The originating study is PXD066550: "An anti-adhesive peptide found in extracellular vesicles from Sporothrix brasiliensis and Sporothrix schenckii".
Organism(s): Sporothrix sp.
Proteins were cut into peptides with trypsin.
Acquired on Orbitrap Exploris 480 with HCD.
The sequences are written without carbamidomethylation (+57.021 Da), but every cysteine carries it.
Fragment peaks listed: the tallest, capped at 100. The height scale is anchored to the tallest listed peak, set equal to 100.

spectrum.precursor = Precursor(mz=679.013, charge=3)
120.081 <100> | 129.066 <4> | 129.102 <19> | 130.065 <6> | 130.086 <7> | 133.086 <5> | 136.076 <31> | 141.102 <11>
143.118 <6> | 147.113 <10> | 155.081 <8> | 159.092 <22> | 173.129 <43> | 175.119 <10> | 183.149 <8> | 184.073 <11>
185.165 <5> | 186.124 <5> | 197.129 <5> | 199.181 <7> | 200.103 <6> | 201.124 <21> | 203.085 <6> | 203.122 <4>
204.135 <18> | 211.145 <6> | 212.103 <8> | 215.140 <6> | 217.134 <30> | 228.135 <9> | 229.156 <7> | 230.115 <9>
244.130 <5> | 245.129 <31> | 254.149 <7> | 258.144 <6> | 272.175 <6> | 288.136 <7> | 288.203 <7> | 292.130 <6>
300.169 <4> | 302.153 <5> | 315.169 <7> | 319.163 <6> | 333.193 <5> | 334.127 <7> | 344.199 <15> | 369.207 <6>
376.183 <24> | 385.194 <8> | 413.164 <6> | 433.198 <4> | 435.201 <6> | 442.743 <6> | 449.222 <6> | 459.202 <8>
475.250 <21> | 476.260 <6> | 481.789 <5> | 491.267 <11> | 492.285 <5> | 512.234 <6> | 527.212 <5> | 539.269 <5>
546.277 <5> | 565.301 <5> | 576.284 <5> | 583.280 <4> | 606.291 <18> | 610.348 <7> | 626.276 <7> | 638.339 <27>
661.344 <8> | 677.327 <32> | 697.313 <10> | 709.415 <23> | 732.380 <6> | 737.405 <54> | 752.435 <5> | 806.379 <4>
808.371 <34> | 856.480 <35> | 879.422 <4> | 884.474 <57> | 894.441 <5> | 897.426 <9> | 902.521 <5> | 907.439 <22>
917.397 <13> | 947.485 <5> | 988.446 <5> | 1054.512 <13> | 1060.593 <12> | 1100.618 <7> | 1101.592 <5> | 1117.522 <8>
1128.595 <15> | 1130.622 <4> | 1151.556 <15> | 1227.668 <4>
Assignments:
y1: 147.113
y2: 204.135
y3: 319.163
y4: 376.183
y5: 475.250
y6: 606.291
y7: 677.327
y8: 808.371
y9: 907.439
y10: 1054.512
y11: 1151.556
y11²⁺: 576.284
b3: 385.194
b5: 539.269
b6: 638.339
b7: 737.405
b7²⁺: 369.207
b8: 884.474
b8²⁺: 442.743
b9²⁺: 491.267
b10: 1128.595
b11: 1227.668
y1-H2O: 129.102
y1-NH3: 130.086
y2-H2O: 186.124
a7: 709.415
a8: 856.480
int. PG: 155.081
int. MA: 203.085
int. FP-CO: 217.134
int. FP: 245.129
int. PGV: 254.149
int. MVG: 288.136
int. VMA: 302.153
int. MAM: 334.127
int. VFP: 344.199
int. VMAM: 433.198
int. FVMA: 449.222
int. PFVMA: 546.277
immonium F: 120.081
Best match: NNRPGVVFPFVMAMVGDGK
Estimated probability: 99%
Formula: C91H143N25O24S2
Theoretical neutral mass: 2034.0179 Da
Intensity explained: 60%
Bond coverage: 15 of 18
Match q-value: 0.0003
Observed mass: 2034.017 Da
Stretches of unproven order: N1-R3, P4-G5